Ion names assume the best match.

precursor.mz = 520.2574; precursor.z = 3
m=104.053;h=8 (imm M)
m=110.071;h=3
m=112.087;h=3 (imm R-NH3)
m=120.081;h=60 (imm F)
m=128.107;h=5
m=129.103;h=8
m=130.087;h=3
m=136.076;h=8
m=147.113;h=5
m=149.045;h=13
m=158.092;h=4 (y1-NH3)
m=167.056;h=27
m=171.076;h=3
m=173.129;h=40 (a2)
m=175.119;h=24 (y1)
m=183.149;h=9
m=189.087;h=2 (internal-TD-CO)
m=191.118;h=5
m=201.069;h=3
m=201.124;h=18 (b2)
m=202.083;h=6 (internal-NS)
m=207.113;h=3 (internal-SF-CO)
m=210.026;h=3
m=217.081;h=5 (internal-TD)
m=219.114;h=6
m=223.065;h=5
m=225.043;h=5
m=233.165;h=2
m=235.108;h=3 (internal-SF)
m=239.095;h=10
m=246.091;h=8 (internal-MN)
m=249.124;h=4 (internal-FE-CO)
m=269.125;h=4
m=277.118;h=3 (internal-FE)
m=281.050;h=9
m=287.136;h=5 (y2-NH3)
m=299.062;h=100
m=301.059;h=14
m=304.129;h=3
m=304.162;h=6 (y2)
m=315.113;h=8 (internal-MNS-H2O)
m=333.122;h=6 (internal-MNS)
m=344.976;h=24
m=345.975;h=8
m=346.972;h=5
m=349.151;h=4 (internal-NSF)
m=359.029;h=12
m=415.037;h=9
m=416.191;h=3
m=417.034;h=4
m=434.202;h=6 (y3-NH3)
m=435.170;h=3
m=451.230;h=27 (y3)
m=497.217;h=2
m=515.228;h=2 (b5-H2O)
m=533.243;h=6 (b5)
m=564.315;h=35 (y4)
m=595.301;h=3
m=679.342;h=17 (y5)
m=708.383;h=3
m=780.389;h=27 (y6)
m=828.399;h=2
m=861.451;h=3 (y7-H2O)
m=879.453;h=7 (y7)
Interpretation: SIMNSFVTDIFER (0.99)
Chemical formula: C69H107N17O22S
Theoretical neutral mass: 1557.7497 Da
Protein: Histone H2B type 1-A (H2BC1, Q96A08)
Protein positions: 62-74
Species: Homo sapiens
Precursor neutral mass: 1557.750 Da
Residues whose order the peaks leave open: S1-I2, M3-S5

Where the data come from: The sample is from Homo sapiens. Sample details: material: ejaculated spermatozoa. Fragmentation = HCD.